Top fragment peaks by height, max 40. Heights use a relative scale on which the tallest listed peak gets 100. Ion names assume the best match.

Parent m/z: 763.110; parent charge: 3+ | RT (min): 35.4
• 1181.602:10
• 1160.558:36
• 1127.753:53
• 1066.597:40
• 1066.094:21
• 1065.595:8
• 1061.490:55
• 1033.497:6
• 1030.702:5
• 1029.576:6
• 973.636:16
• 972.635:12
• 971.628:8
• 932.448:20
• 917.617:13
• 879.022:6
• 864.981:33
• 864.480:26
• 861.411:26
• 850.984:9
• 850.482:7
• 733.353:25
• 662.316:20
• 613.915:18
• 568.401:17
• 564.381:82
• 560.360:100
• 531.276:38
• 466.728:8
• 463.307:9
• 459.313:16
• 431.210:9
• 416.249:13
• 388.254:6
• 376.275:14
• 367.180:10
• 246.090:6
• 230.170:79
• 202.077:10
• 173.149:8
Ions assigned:
* 376.275 = y1
* 463.307 = y2
* 560.360 = y3
* 917.617 = y4
* 459.313 = y4^2
* 1030.702 = y5
* 1127.753 = y6
* 564.381 = y6^2
* 613.915 = y7^2
* 879.022 = y12^2
* 416.249 = b1
* 531.276 = b2
* 662.316 = b3
* 733.353 = b4
* 861.411 = b5
* 932.448 = b6
* 1061.490 = b7
* 1160.558 = b8
* 864.480 = b11^2
* 388.254 = a1
* 1033.497 = a7
* 568.401 = int. PLK[+229.1629]
* 230.170 = tag ion
* 864.981 = b11^2+i
Possible identities:
1. [+229.1629]-WDMAQAEVPLK[+229.1629]PSK[+229.1629] [almost certain, 99%]
Elemental formula: C96[13C]12H174N21[15N]3O27S
Calculated mass: 2286.3015 Da
Share of listed intensity explained: 79%
Bonds covered: 13 of 13
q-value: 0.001
From protein: DUF2911 domain-containing protein (EU348_07165, A0A411DKR6)
Order not fixed by the main ion series: none

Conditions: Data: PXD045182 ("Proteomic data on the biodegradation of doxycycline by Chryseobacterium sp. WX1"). The sample was obtained from Chryseobacterium sp. P567. Sample conditions: strain: WX1; material: cells; time: 24 h; medium: doxycycline degradation medium. Protease for the digest: trypsin. The spectra come from Orbitrap Exploris 480, and fragmentation was by HCD.